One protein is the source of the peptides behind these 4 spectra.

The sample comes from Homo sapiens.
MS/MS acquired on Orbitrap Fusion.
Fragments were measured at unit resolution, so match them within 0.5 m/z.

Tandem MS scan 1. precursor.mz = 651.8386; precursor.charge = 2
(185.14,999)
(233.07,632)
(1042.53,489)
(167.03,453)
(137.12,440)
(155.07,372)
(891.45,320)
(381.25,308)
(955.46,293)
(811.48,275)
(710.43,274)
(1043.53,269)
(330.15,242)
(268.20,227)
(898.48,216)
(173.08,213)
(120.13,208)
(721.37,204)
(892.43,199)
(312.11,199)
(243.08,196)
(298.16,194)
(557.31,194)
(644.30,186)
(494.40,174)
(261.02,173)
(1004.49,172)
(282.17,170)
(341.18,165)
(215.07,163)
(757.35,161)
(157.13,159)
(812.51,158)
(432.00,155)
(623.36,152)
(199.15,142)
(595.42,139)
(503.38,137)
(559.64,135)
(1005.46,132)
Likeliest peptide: EMSGSTSELLIK(+8)
Certainty: 0.99
Fragment matches:
155.07	y1 +K(+8)
268.20	y2 +I
381.25	y3 +L
494.40	y4 +L
623.36	y5 +E
710.43	y6 +S
811.48	y7 +T
898.48	y8 +S
955.46	y9 +G
1042.53	y10 +S
261.02	b2 +EM
137.12	y1-H2O
243.08	b2-H2O
330.15	b3-H2O
233.07	a2
812.51	y7 iso1
1043.53	y10 iso1

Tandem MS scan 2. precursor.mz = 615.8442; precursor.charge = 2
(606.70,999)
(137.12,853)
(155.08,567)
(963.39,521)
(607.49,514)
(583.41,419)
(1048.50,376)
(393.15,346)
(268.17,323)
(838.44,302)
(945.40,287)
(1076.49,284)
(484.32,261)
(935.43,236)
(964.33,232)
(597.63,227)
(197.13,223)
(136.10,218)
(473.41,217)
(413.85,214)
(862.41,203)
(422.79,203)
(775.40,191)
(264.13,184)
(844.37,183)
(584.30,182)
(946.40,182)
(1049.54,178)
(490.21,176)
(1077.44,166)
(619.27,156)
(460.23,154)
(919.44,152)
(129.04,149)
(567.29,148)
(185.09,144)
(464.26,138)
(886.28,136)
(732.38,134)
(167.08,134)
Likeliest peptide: R(+10)PEPPSTSTLK(+8)
Certainty: 0.99
Fragment matches:
155.08	y1 +K(+8)
268.17	y2 +L
838.44	y8
484.32	y9 2+ +E
264.13	b2 +R(+10)P
393.15	b3 +E
490.21	b4 +P
775.40	b7 +PST
862.41	b8 +S
963.39	b9 +T
1076.49	b10 +L
137.12	y1-H2O
844.37	b8-H2O
945.40	b9-H2O
935.43	a9
606.70	precursor-H2O 2+
964.33	b9 iso1
1077.44	b10 iso1

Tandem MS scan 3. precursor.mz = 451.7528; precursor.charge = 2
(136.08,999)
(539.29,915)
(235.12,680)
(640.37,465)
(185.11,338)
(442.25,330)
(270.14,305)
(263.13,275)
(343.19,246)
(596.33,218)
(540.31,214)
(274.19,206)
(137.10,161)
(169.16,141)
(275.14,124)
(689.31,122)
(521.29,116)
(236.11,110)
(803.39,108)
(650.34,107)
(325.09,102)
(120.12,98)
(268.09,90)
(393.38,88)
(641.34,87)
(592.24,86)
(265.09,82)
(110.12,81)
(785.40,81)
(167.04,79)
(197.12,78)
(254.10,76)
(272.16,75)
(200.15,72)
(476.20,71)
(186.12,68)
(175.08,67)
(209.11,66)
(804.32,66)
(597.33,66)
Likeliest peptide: VYTPVASR(+10)
Certainty: 0.99
Fragment matches:
185.11	y1 +R(+10)
272.16	y2 +S
343.19	y3 +A
442.25	y4 +V
539.29	y5 +P
270.14	y5 2+
640.37	y6 +T
803.39	y7 +Y
263.13	b2 +VY
167.04	y1-H2O
254.10	y2-H2O
325.09	y3-H2O
521.29	y5-H2O
785.40	y7-H2O
393.38	y7-H2O 2+
235.12	a2
136.08	Y immonium
540.31	y5 iso1
641.34	y6 iso1
804.32	y7 iso1

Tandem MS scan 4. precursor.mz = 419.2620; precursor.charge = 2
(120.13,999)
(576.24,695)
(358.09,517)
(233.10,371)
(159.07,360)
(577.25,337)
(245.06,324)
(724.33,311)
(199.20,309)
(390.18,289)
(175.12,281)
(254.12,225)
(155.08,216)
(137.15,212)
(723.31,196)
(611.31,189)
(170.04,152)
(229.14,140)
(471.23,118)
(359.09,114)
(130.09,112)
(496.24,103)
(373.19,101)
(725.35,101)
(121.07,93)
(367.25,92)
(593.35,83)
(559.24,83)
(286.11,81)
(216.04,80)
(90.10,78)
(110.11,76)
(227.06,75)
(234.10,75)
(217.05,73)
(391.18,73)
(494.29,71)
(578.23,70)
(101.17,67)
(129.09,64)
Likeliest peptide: ILDELVK(+8)
Certainty: 0.99
Fragment matches:
155.08	y1 +K(+8)
254.12	y2 +V
367.25	y3 +L
496.24	y4 +E
611.31	y5 +D
724.33	y6 +L
227.06	b2 +IL
471.23	b4 +DE
137.15	y1-H2O
593.35	y5-H2O
199.20	a2
725.35	y6 iso1

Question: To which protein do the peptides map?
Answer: E3 ubiquitin-protein ligase RAD18 (RAD18, Q9NS91).

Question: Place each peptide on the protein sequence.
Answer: ILDELVK (77-83), VYTPVASR (116-123), EMSGSTSELLIK (140-151), RPEPPSTSTLK (187-197).

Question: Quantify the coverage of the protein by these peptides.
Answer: Out of 495 residues, 38; that is 8%.